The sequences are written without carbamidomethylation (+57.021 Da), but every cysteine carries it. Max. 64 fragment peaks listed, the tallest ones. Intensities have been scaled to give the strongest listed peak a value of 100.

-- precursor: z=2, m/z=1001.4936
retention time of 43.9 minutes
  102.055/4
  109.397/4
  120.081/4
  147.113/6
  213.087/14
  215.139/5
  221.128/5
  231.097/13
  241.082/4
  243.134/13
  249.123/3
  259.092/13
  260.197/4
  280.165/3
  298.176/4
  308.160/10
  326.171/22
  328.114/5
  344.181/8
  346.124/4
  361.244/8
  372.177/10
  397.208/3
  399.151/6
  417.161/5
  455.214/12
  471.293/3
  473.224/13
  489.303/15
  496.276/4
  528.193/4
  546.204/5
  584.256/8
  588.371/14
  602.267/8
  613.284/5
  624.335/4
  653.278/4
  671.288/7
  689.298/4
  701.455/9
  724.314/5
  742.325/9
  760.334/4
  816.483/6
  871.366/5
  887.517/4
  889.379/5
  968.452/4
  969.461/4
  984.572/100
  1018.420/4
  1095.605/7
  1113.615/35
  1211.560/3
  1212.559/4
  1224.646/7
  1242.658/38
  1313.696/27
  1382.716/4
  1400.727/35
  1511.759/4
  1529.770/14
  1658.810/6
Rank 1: ETIEESAEEPADIVQTLK (99%)
Elemental formula: C85H140N20O35; Calculated monoisotopic mass: 2000.9790 Da; Precursor mass error: -3.2 ppm; Order taken from the database: E1-T2
Ions assigned: 984.57 = y9, 1242.66 = y11, 1113.62 = y10, 1400.73 = y13, 1313.70 = y12, 326.17 = b3-H2O, 489.30 = y4, 213.09 = b2-H2O, 1529.77 = y14, 588.37 = y5, 231.10 = b2, 243.13 = int IE, 259.09 = int EE, 473.22 = b4, 455.21 = b4-H2O, 372.18 = int IEE, 701.46 = y6, 742.33 = b7-H2O, 344.18 = b3, 361.24 = y3, 584.26 = b5-H2O, 602.27 = b5, 1224.65 = y11-H2O, 671.29 = b6-H2O, 1095.61 = y10-H2O, 816.48 = y7, 147.11 = y1, 1658.81 = y15, 889.38 = b8, 417.16 = int EESA, 871.37 = b8-H2O, 215.14 = int TI, 328.11 = int EES-H2O, 346.12 = int EES, 760.33 = b7, 102.06 = a1, 496.28 = int PADIV, 624.34 = int PADIVQ, 689.30 = b6, 1018.42 = b9, 887.52 = y8, 1382.72 = y13-H2O, 241.08 = int EE-H2O, 1511.76 = y14-H2O, 260.20 = y2, 397.21 = int PADI, 471.29 = y4-H2O

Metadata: Proteins were proteolysed with trypsin. Fragmentation was carried out by HCD, with Orbitrap Exploris 480 as the instrument.